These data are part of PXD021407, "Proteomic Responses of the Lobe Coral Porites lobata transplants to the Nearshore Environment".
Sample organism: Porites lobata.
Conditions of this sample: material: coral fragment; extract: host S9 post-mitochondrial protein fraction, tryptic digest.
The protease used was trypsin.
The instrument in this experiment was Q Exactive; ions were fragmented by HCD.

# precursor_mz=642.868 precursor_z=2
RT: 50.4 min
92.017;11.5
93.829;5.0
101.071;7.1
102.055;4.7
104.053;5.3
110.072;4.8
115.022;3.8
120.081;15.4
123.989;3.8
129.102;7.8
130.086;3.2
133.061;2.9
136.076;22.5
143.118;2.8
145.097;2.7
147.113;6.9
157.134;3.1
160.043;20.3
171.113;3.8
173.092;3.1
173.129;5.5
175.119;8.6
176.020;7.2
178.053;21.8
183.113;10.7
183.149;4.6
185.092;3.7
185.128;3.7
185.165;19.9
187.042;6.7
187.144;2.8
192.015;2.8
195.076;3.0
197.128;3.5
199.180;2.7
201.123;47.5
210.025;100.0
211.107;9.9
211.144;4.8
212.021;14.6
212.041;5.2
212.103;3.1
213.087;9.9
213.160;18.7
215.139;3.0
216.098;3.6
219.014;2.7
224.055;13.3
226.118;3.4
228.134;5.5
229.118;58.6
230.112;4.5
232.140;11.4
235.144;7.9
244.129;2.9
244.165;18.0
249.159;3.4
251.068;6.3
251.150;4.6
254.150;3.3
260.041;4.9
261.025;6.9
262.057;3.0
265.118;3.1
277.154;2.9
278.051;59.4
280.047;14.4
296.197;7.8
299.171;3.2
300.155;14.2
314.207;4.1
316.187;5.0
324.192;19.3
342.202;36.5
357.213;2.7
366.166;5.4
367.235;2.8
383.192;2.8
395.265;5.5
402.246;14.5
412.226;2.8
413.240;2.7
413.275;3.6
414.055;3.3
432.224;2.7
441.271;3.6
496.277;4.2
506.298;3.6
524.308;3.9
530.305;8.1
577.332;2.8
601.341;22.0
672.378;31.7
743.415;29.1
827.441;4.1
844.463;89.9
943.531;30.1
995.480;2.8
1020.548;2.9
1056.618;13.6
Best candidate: unidentified
Measured neutral mass: 1283.721 Da